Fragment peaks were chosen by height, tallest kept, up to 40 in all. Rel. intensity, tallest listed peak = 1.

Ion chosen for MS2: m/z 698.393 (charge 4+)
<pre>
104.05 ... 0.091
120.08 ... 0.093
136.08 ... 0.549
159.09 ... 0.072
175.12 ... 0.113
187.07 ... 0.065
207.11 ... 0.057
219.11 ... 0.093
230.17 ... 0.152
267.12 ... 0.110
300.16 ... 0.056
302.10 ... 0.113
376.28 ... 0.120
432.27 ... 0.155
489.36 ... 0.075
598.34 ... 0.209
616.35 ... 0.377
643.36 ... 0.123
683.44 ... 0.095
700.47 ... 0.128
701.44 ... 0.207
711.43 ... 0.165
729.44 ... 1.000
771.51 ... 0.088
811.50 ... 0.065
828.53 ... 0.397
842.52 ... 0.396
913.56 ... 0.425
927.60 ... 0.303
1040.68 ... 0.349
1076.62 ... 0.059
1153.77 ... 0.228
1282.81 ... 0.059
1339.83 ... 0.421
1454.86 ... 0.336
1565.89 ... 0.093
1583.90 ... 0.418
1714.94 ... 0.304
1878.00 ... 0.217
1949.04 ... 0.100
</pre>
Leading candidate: [+229.1629]-TTPSIIAYMEDGEILVGAPAK[+229.1629]R [confident, 99%]
PTMs: a TMT 6/10/11-plex tag on the N-terminus and a TMT 6/10/11-plex tag on K21
Elemental formula: C119[13C]8H210N28[15N]2O37S
Calculated monoisotopic mass: 2789.5403 Da
Intensity explained: 91%
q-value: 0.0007
Precursor neutral mass: 2789.543 Da
Peak labels:
<pre>
104.05 ... 0.091 [imm. M]
120.08 ... 0.093 [unassigned]
136.08 ... 0.549 [imm. Y]
159.09 ... 0.072 [unassigned]
175.12 ... 0.113 [y1]
187.07 ... 0.065 [GE internal]
207.11 ... 0.057 [unassigned]
219.11 ... 0.093 [unassigned]
230.17 ... 0.152 [cleaved tag]
267.12 ... 0.110 [unassigned]
300.16 ... 0.056 [GEI internal]
302.10 ... 0.113 [EDG internal]
376.28 ... 0.120 [unassigned]
432.27 ... 0.155 [b2]
489.36 ... 0.075 [unassigned]
598.34 ... 0.209 [b4-18]
616.35 ... 0.377 [b4]
643.36 ... 0.123 [unassigned]
683.44 ... 0.095 [y4-17]
700.47 ... 0.128 [y4]
701.44 ... 0.207 [a5]
711.43 ... 0.165 [b5-18]
729.44 ... 1.000 [b5]
771.51 ... 0.088 [y5]
811.50 ... 0.065 [y6-17]
828.53 ... 0.397 [y6]
842.52 ... 0.396 [b6]
913.56 ... 0.425 [b7]
927.60 ... 0.303 [y7]
1040.68 ... 0.349 [y8]
1076.62 ... 0.059 [b8]
1153.77 ... 0.228 [y9]
1282.81 ... 0.059 [y10]
1339.83 ... 0.421 [y11]
1454.86 ... 0.336 [y12]
1565.89 ... 0.093 [y13-18]
1583.90 ... 0.418 [y13]
1714.94 ... 0.304 [y14]
1878.00 ... 0.217 [y15]
1949.04 ... 0.100 [y16]
</pre>

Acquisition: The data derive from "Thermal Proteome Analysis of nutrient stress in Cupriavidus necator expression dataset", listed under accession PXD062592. Derived from Cupriavidus necator H16. The sample: strain: H16; material: cells. Enzyme used for proteolysis: trypsin. Measurements were performed with Q Exactive as the instrument. The peak lists were processed by MaxQuant, which moves fragments of known charge to their 1+ m/z.